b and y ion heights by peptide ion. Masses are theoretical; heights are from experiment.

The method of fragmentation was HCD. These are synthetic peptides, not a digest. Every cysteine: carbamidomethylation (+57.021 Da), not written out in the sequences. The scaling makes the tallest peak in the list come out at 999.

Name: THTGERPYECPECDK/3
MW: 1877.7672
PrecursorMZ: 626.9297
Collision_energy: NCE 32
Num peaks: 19
147.113 80 y1
239.114 480 b2
262.140 60 y2
340.162 40 b3
422.170 100 y3
599.231 20 y9(2+)
616.262 40 b10(2+)
648.266 100 y5
677.282 30 y10(2+)
729.309 30 b12(2+)
741.803 20 y11(2+)
770.314 330 y12(2+)
808.296 50 y6
809.325 10 b13(2+)
820.838 999 y13(2+)
866.838 10 b14(2+)
889.367 10 y14(2+)
937.339 20 y7
1197.455 50 y9

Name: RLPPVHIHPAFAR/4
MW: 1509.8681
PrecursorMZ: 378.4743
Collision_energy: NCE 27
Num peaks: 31
175.119 180 y1
184.126 470 b3(2+)
232.653 70 b4(2+)
246.156 80 y2
270.192 919 b2
281.161 999 y5(2+)
316.844 120 y8(3+)
317.528 60 b8(3+)
349.690 90 y6(2+)
349.879 30 b9(3+)
350.716 599 b6(2+)
367.245 240 b3
373.558 20 b10(3+)
393.224 839 y3
406.232 50 y7(2+)
407.258 140 b7(2+)
414.568 20 y11(3+)
464.262 709 y4
474.762 480 y8(2+)
475.788 569 b8(2+)
524.296 110 y9(2+)
559.833 20 b10(2+)
561.314 659 y5
563.366 380 b5
572.822 110 y10(2+)
621.349 30 y11(2+)
698.373 519 y6
700.425 140 b6
811.457 130 y7
813.509 410 b7
948.516 10 y8

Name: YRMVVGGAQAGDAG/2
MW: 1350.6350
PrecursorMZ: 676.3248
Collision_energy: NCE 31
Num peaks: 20
147.076 320 y2
262.103 140 y3
319.125 130 y4
320.172 90 b2
390.162 180 y5
417.718 220 b8(2+)
481.747 370 b9(2+)
517.266 350 b10(2+)
518.221 140 y6
550.281 539 b4
594.793 100 y13(2+)
603.290 240 b12(2+)
649.349 999 b5
706.370 190 b6
763.392 450 b7
834.429 729 b8
962.488 959 b9
1033.525 450 b10
1090.546 220 b11
1205.573 350 b12

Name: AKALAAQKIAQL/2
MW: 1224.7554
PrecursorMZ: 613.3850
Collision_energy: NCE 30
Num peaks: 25
132.102 50 y1
200.139 999 b2
260.160 280 y2
271.176 450 b3
331.198 170 y3
384.261 440 b4
391.748 20 b8(2+)
444.282 30 y4
448.290 70 b9(2+)
455.298 350 b5
483.808 90 b10(2+)
526.335 200 b6
547.838 400 b11(2+)
572.377 300 y5
577.866 220 y11(2+)
654.393 210 b7
700.435 240 y6
771.472 599 y7
782.488 120 b8
842.509 809 y8
895.572 420 b9
955.594 390 y9
966.609 390 b10
1026.631 659 y10
1094.668 20 b11

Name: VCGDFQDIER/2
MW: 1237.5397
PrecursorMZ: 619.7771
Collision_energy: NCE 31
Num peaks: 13
175.119 100 y1
260.106 200 b2
304.162 80 y2
317.128 20 b3
417.246 140 y3
432.155 30 b4
532.273 160 y4
570.243 190 y9(2+)
660.331 170 y5
807.400 350 y6
922.427 170 y7
979.448 999 y8
1139.479 200 y9

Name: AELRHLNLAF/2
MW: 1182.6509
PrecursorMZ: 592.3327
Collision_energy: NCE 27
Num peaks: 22
166.086 80 y1
201.087 170 b2
237.123 60 y2
314.171 30 b3
350.207 210 y3
360.711 30 b6(2+)
417.733 999 b7(2+)
435.751 20 y7(2+)
464.250 280 y4
470.272 30 b4
474.275 919 b8(2+)
492.293 30 y8(2+)
509.793 599 b9(2+)
577.334 300 y5
607.331 50 b5
714.393 430 y6
720.415 70 b6
834.458 90 b7
870.494 649 y7
947.542 40 b8
983.578 20 y8
1018.579 30 b9